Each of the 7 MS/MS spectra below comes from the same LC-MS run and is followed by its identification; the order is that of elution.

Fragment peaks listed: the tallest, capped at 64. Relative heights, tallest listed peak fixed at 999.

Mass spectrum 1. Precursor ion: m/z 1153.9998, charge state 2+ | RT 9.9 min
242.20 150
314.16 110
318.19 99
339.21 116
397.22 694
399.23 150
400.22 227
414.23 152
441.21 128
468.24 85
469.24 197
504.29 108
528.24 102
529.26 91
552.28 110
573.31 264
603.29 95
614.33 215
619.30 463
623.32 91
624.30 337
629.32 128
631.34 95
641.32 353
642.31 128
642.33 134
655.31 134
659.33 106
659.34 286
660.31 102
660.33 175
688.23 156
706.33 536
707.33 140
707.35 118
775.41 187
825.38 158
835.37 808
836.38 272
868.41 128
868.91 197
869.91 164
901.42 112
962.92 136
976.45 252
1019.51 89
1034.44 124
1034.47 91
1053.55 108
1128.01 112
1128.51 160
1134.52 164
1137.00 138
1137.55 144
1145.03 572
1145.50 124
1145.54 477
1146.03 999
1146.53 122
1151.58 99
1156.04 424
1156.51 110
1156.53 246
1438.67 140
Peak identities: 242.20 -> b2; 339.21 -> b3-H2O; 397.22 -> b4-NH3; 414.23 -> b4; 468.24 -> b5-NH3; 504.29 -> y4; 619.30 -> y5; 631.34 -> a7; 641.32 -> b7-H2O; 659.34 -> b7; 660.31 -> b7 13C; 706.33 -> y6; 707.33 -> y6 13C; 825.38 -> b9-H2O; 835.37 -> y7; 836.38 -> y7 13C; 868.41 -> y16^2; 1019.51 -> y9; 1134.52 -> y10; 1145.03 -> parent-H2O^2; 1156.53 -> b12-NH3
Rank 1: QIDGASSPSSNEDALESDNNEK
Assignment confidence: 90%
Other possibilities: none close
Modifications: none
Monoisotopic mass: 2305.9782 Da
Share of listed intensity explained: 43%
Backbone bonds with an ion: 10 of 21
Stretches of unproven order: Q1-I2, D3-G4, A5-S6, P8-E12, A14-L15, N19-K22

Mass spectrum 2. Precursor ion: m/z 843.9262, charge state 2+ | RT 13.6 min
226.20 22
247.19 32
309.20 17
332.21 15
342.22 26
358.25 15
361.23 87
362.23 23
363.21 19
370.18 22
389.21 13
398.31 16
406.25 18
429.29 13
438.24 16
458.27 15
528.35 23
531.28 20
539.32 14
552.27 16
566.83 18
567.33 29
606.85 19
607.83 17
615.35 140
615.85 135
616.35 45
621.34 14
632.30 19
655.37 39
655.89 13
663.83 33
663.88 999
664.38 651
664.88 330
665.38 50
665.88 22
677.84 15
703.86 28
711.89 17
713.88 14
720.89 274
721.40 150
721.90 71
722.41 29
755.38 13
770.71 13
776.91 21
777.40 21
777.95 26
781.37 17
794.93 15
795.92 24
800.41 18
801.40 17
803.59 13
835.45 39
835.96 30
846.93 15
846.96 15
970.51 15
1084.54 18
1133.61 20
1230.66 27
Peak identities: 226.20 -> y2-H2O; 247.19 -> b2; 361.23 -> b3; 362.23 -> b3 13C; 528.35 -> y5; 615.35 -> y11^2; 663.88 -> y12^2; 720.89 -> y13^2; 1230.66 -> a11
Rank 1: VFNPPPNEYTVANPK
Assignment confidence: 90%
Other possibilities: none close
Modifications: none
Monoisotopic mass: 1685.8413 Da
Share of listed intensity explained: 41%
Backbone bonds with an ion: 4 of 14
Stretches of unproven order: V1-F2, P5-T10, V11-K15

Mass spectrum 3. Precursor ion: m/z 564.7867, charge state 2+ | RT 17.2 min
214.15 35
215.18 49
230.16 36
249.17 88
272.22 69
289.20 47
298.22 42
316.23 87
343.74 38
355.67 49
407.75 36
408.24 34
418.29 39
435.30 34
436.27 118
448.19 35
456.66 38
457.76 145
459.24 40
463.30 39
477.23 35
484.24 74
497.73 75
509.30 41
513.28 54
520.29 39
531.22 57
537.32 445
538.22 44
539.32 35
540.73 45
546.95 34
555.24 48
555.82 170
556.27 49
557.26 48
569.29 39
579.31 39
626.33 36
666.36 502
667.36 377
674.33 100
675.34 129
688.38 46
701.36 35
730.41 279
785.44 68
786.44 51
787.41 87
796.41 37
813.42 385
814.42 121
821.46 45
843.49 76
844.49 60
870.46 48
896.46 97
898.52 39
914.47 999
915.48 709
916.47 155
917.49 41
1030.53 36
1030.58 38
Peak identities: 214.15 -> y2-H2O; 272.22 -> y3-NH3; 289.20 -> y3; 298.22 -> b3-H2O; 316.23 -> b3; 418.29 -> y4-H2O; 435.30 -> a4; 436.27 -> y4; 457.76 -> y8^2; 463.30 -> b4; 520.29 -> y5-NH3; 537.32 -> y5; 538.22 -> y5 13C; 555.82 -> parent-H2O^2; 666.36 -> y6; 675.34 -> b6-H2O; 796.41 -> y7-NH3; 813.42 -> y7; 814.42 -> y7 13C; 896.46 -> y8-H2O; 914.47 -> y8; 915.48 -> y8 13C
Rank 1: TITFETFGGR
Assignment confidence: 99%
Other possibilities: none close
Modifications: none
Monoisotopic mass: 1127.5611 Da
Share of listed intensity explained: 61%
Backbone bonds with an ion: 6 of 9
Stretches of unproven order: T1-I2, G8-R10

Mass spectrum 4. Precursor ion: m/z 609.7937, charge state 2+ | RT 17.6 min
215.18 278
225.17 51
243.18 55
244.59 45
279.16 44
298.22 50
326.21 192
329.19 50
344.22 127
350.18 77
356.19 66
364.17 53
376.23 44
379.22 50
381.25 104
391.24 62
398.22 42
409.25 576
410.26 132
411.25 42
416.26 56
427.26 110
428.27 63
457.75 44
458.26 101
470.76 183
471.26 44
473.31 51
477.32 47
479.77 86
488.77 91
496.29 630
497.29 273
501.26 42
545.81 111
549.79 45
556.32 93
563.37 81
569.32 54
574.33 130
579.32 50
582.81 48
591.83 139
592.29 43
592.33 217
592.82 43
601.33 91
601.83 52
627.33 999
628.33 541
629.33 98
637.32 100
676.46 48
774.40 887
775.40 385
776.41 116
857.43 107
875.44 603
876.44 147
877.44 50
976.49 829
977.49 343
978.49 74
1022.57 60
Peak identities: 215.18 -> a2; 225.17 -> b2-H2O; 243.18 -> b2; 326.21 -> b3-H2O; 344.22 -> b3; 391.24 -> y3-H2O; 409.25 -> y3; 410.26 -> y3 13C; 427.26 -> b4-H2O; 479.77 -> y8-H2O^2; 488.77 -> y8^2; 496.29 -> y4; 497.29 -> y4 13C; 574.33 -> b5-H2O; 592.33 -> b5; 627.33 -> y5; 628.33 -> y5 13C; 774.40 -> y6; 775.40 -> y6 13C; 857.43 -> y7-H2O; 875.44 -> y7; 876.44 -> y7 13C; 976.49 -> y8; 977.49 -> y8 13C
Rank 1: ELTTFMSYAR
Assignment confidence: 99%
Other possibilities: none close
Modifications: none
Monoisotopic mass: 1217.5751 Da
Share of listed intensity explained: 74%
Backbone bonds with an ion: 6 of 9
Stretches of unproven order: E1-L2, Y8-R10

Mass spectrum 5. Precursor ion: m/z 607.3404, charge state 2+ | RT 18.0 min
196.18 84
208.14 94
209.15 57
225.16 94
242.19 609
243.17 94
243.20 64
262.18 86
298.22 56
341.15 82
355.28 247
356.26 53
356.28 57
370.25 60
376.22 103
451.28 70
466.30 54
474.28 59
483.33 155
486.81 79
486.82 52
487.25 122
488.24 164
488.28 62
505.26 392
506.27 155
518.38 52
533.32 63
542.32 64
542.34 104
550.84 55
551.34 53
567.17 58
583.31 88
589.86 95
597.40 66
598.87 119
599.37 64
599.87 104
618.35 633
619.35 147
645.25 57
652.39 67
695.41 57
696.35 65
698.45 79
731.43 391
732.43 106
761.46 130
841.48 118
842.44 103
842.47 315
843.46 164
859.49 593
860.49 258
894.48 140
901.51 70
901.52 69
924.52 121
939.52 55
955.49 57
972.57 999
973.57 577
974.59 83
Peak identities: 225.16 -> b2-NH3; 242.19 -> b2; 262.18 -> y2; 355.28 -> b3; 356.26 -> b3 13C; 376.22 -> y3; 466.30 -> b4-NH3; 483.33 -> b4; 486.81 -> y8^2; 487.25 -> y4-H2O; 488.24 -> y4-NH3; 505.26 -> y4; 506.27 -> y4 13C; 550.84 -> y9^2; 618.35 -> y5; 619.35 -> y5 13C; 731.43 -> y6; 732.43 -> y6 13C; 841.48 -> y7-H2O; 842.47 -> y7-NH3; 843.46 -> y7-NH3 13C; 859.49 -> y7; 860.49 -> y7 13C; 955.49 -> y8-NH3; 972.57 -> y8; 973.57 -> y8 13C
Rank 1: LQLQLLENDK
Assignment confidence: 99%
Other possibilities: none close
Modifications: none
Monoisotopic mass: 1212.6714 Da
Share of listed intensity explained: 70%
Backbone bonds with an ion: 8 of 9
Stretches of unproven order: D9-K10

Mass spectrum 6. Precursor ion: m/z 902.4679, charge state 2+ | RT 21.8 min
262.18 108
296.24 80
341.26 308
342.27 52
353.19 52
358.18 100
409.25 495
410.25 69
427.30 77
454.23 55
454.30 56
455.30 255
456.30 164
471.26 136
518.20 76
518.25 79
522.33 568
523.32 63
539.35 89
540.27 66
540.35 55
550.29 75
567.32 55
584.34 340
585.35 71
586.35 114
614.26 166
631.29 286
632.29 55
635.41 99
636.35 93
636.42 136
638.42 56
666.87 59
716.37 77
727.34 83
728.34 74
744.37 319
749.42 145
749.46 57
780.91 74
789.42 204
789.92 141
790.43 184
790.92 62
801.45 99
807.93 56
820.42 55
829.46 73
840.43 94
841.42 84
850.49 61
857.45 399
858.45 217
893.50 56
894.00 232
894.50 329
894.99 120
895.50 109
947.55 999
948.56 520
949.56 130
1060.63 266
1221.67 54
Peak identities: 262.18 -> y2; 341.26 -> b3; 409.25 -> y3; 410.25 -> y3 13C; 427.30 -> a4; 455.30 -> b4; 522.33 -> y4; 523.32 -> y4 13C; 567.32 -> b5-NH3; 584.34 -> b5; 585.35 -> b5 13C; 635.41 -> y5; 716.37 -> a6; 727.34 -> b6-NH3; 744.37 -> b6; 749.42 -> y6; 789.42 -> y13^2; 829.46 -> a7; 840.43 -> b7-NH3; 850.49 -> y7; 857.45 -> b7; 858.45 -> b7 13C; 893.50 -> parent-H2O^2; 947.55 -> y8; 948.56 -> y8 13C; 1060.63 -> y9
Rank 1: LLNNEC[+57.0215]LPTNIIFDK
Assignment confidence: 99%
Other possibilities: none close
Modifications: carbamidomethylation on C6
Monoisotopic mass: 1802.9237 Da
Share of listed intensity explained: 60%
Backbone bonds with an ion: 12 of 14
Stretches of unproven order: D14-K15

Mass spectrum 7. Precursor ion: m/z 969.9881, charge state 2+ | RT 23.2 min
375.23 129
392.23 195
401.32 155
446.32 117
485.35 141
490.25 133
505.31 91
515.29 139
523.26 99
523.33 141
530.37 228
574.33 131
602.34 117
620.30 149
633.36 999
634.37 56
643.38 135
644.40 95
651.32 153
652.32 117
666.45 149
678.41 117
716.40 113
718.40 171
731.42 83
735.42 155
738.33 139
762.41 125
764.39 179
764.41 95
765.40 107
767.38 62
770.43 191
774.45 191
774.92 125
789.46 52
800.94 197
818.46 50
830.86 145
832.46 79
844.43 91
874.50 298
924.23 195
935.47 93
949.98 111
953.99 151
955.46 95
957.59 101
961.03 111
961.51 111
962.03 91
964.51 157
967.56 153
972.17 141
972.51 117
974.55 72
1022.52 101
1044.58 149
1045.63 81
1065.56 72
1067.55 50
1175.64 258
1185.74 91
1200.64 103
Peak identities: 392.23 -> b3; 401.32 -> y3; 505.31 -> b4; 530.37 -> y4; 633.36 -> b5; 634.37 -> b5 13C; 644.40 -> y5; 764.39 -> b6; 774.45 -> y13^2; 874.50 -> y7; 935.47 -> b8-NH3; 961.03 -> parent-H2O^2; 1044.58 -> y9; 1045.63 -> y9 13C; 1065.56 -> b9; 1175.64 -> y10
Rank 1: IYDLQMMGITENELIR
Assignment confidence: 99%
Other possibilities: none close
Modifications: none
Monoisotopic mass: 1937.9591 Da
Share of listed intensity explained: 36%
Backbone bonds with an ion: 9 of 15
Stretches of unproven order: I1-D3, G8-I9, T10-E11, L14-R16

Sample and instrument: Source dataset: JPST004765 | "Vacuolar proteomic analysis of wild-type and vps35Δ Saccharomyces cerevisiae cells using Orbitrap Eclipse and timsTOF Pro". Source species: Saccharomyces cerevisiae. Sample conditions: strain: BY4741; material: isolated vacuoles; genotype: vps35 deletion; time: stationary phase. enzyme=trypsin. Fragment masses are of low resolution, good to about 0.5 m/z.